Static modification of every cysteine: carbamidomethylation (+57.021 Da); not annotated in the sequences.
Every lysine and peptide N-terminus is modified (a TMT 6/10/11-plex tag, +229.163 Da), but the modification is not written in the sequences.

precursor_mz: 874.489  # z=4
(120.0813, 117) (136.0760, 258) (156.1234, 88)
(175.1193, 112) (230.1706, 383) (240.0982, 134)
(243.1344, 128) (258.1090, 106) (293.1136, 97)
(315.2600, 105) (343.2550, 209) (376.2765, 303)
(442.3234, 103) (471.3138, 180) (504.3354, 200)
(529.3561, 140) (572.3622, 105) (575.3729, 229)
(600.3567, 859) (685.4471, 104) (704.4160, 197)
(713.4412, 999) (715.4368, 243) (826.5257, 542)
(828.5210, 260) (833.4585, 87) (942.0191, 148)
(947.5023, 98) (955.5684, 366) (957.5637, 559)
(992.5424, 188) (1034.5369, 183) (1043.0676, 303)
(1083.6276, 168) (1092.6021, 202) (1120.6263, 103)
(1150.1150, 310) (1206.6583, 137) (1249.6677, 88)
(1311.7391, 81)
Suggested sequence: IQEIIEQLDVTTSEYEKEKLNER
Chance of being right: 99%
Lower-ranked matches: none close
PTMs: only the fixed ones; Formula: C145[13C]12H259N34[15N]3O51; Explained intensity: 67%; Bonds covered: 13 of 22; Stretches of unproven order: S13-E22
Assignments: b4 713.44, b3 600.36, b5 826.53, whole tag 230.17, b6 955.57, y15++ 1150.12, y13++ 1043.07, imm Y 136.08, b1 343.26, y14++ 1092.60, y12++ 992.54, b2 471.31, b7 1083.63, y11++ 942.02, y16++ 1206.66, internal QE-H2O 240.10, internal EI 243.13, y1 175.12, internal QE 258.11, a3 572.36, a1 315.26, a4 685.45, internal EY 293.11, b9 1311.74

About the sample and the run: The sample analysed here came from Homo sapiens. Experimental condition: material: lung tissue; clinical group: never-smoker lung adenocarcinoma without EGFR or ALK alteration; extract: tryptic peptides, high-pH reversed-phase fraction, global proteome; fraction: 20. Digestion enzyme: trypsin. Spectra from Q Exactive, fragmentation method HCD.